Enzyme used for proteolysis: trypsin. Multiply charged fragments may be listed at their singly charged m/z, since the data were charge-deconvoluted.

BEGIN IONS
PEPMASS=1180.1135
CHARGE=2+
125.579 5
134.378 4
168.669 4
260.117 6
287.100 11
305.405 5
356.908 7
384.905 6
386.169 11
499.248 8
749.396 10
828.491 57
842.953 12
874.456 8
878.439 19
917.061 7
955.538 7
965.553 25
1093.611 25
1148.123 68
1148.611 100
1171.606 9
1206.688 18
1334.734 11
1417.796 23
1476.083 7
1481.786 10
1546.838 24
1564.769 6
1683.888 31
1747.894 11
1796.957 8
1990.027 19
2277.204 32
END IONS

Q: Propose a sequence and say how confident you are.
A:
#1 DGNVLLHEM[+15.9949]QIQHPTASLIAR [0.99]

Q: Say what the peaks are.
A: b3 at 287.10 | b4 at 386.17 | b5 at 499.25 | b7 at 749.40 | y8 at 828.49 | y15++ at 874.46 | b8 at 878.44 | y9 at 965.55 | y10 at 1093.61 | precursor-NH3++ at 1171.61 | y11 at 1206.69 | y12 at 1334.73 | y13-CH4SO at 1417.80 | y13 at 1481.79 | y14-CH4SO at 1546.84 | y15-CH4SO at 1683.89 | y15 at 1747.89

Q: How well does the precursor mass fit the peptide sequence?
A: The expected m/z is 1180.1130, making the error +0.4 ppm.